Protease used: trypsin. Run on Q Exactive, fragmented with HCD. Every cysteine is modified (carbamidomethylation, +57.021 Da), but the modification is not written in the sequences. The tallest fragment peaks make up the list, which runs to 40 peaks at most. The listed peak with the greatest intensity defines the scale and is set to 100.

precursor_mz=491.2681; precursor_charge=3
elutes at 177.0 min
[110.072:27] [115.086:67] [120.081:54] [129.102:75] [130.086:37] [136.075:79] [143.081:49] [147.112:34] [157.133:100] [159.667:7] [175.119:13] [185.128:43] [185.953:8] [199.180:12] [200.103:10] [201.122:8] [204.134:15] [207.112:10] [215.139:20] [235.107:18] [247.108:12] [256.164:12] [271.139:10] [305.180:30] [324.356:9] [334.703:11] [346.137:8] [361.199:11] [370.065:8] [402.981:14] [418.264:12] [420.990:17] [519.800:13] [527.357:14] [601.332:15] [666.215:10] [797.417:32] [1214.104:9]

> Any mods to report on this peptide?
No, none.

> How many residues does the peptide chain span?
It contains 14 residues.

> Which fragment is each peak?
147.112 y1 +K, 204.134 y2 +G, 305.180 y3 +T, 418.264 y4 +I, 334.703 y6++ +HI, 519.800 y10++, 601.332 y11++ +Y, 143.081 b2 +AA, 271.139 b3 +Q, 129.102 y1-H2O, 130.086 y1-NH3, 201.122 y4-NH3++, 115.086 a2, 157.133 internal AI-CO, 185.128 internal AI, 200.103 internal AQ, 207.112 internal YA-CO, 215.139 internal IT, 235.107 internal YA, 256.164 internal AAI, 110.072 imm H, 136.075 imm Y

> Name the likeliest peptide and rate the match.
AAQYAAIDHIITGK
Match confidence: very strong, 99%

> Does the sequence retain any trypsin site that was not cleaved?
It has none.

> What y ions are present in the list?
y1, y2, y3, y4, y6, y10 and y11.

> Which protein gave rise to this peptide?
DUF2452 domain-containing protein (TRIADDRAFT_36122, B3RZE1, Trichoplax adhaerens), residues 130 to 143.